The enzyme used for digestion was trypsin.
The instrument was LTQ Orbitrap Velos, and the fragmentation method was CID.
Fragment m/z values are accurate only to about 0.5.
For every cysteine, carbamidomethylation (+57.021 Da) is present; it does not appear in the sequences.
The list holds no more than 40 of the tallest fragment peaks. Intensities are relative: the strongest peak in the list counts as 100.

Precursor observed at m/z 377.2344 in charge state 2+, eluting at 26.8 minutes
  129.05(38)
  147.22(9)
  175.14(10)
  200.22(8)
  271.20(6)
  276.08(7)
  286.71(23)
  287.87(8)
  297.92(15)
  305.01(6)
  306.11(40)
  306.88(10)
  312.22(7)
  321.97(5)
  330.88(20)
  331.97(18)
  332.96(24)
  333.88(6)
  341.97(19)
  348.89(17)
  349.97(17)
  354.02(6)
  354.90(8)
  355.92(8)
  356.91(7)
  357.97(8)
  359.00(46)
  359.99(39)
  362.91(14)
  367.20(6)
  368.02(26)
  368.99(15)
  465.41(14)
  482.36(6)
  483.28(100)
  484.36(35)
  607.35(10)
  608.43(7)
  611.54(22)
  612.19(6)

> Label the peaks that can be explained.
ion	m/z
y1 +K	147.22
y5	483.28
y6 +K	611.54
y6++	306.11
y7++ +A	341.97
b5	465.41
b7 +AA	607.35
y1-H2O	129.05
y2-H2O	200.22
y5 iso1	484.36

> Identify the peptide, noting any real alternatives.
1. AAKPPAAK | 99%

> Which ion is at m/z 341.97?
The m/z 341.97 peak is y7++, meaning the last 7 residues (AKPPAAK), charge 2+.